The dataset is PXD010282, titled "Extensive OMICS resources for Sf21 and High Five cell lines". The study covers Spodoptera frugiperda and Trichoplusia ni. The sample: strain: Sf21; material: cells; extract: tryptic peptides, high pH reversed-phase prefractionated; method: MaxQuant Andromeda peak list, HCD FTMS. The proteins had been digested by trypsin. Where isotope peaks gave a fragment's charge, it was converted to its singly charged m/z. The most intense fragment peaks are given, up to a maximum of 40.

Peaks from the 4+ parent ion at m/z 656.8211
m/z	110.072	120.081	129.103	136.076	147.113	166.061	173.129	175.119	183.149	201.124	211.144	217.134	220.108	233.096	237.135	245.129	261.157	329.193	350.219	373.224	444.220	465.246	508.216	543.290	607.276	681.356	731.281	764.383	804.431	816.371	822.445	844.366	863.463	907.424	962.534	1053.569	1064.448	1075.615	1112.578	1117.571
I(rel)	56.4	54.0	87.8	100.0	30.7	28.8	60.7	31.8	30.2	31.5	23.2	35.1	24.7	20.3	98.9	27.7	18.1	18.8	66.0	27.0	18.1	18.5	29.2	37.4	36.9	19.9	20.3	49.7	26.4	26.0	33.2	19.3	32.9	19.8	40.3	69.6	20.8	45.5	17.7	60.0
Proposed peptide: MEEFHGLYGAPFKPAQTLVDM(ox)AR
Certainty: probable, 90%
Other contenders: none
Mods: oxidation on M21
Molecular formula: C118H178N30O34S2
Error: -0.4 ppm
Intensity explained: 43%
Backbone bonds with an ion: 7 of 22
Observed mass: 2623.255 Da
Order not shown by the fragments: M1-G6, Y8-G9, A10-K13, P14-L18, D20-A22
Interpreted peaks:
mz,ion
175.119,y1+
508.216,y4+
607.276,y5+
1117.571,y10+
731.281,b6+
844.366,b7+
1064.448,b9+
329.193,y3-CH4SO+
444.220,y4-CH4SO+
543.290,y5-CH4SO+
1053.569,y10-CH4SO+
233.096,a2+
816.371,a7+
373.224,internal PFK
110.072,imm. H
120.081,imm. F
136.076,imm. Y